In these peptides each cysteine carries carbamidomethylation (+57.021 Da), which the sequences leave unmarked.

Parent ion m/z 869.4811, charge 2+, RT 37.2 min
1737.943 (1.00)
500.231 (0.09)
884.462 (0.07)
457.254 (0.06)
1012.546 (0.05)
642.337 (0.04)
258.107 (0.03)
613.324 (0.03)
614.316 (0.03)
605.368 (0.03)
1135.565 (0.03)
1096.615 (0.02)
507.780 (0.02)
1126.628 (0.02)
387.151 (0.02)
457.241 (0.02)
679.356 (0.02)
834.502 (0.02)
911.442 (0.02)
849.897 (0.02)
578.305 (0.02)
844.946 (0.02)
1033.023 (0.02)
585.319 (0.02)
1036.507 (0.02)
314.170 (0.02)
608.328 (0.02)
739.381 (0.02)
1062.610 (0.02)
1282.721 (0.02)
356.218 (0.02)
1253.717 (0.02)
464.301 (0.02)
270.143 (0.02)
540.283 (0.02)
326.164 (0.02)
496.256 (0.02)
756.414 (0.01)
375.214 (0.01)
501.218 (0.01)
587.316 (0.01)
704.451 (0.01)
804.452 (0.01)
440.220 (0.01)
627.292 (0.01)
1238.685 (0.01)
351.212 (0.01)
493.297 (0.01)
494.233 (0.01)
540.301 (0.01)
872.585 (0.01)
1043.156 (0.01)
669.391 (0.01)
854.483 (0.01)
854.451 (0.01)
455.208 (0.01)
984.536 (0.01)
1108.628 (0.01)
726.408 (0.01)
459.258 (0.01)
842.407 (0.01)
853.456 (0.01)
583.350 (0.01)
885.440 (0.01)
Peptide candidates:
* LGEAELLKELGQPNAR | strong, 90%
Chemical formula: C75H128N22O25
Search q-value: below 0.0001
From protein: Lipoprotein (CCNA_03168, A0A0H3CE45)
Protein's organism: Caulobacter vibrioides
Measured neutral mass: 1736.948 Da
Order taken from the database: L1-E5, E9-L10, P13-R16
What each peak is: 440.220 -> y4-NH3+, 457.254 -> y4+, 500.231 -> b5+, 540.301 -> b10-NH3++, 585.319 -> y5+, 613.324 -> b6+, 642.337 -> y6+, 726.408 -> b7+, 854.483 -> b8+, 884.462 -> y8+, 1012.546 -> y9+, 1096.615 -> b10+, 1108.628 -> y10-NH3+

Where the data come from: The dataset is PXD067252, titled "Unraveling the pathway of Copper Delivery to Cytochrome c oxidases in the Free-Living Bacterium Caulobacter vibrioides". Sample source (organism): Caulobacter vibrioides NA1000. Recorded for this sample: strain: NA1000; material: whole cells. The protein sample was treated with trypsin for digestion. Instrument | timsTOF Pro.